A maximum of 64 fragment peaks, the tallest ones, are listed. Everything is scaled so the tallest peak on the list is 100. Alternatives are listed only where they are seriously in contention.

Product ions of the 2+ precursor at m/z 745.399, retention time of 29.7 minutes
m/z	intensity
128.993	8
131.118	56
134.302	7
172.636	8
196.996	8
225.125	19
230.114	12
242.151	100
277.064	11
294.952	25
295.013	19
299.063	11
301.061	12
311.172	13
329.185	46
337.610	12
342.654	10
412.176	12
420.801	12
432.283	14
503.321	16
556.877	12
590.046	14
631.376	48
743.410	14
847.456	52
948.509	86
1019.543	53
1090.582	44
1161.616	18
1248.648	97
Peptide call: LQSAAATTN[+0.9840]QATALK
Posterior probability: 85%
Not ruled out: LQSAAATTNQ[+0.9840]ATALK, 15%
Positional isomers that this scan does not fully resolve.
Elemental formula: C62H108N18O24 | Calculated monoisotopic mass: 1488.7784 Da | Explained intensity: 71% | From protein: Ameloblastin (AMBN, Q9NP70) | Neutral mass: 1488.783 Da | Stretches of unproven order: L1-Q2, T8-N9, T12-K15
Assignments (top candidate): b2 = 242.151; y13 = 1248.648; y9 = 948.509; y10 = 1019.543; y8 = 847.456; y6 = 631.376; b3 = 329.185; y11 = 1090.582; b2-NH3 = 225.125; y12 = 1161.616; y5 = 503.321; y4 = 432.283; b3-H2O = 311.172; int SAA = 230.114

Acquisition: Species sampled: Homo sapiens. Fragmentation = HCD.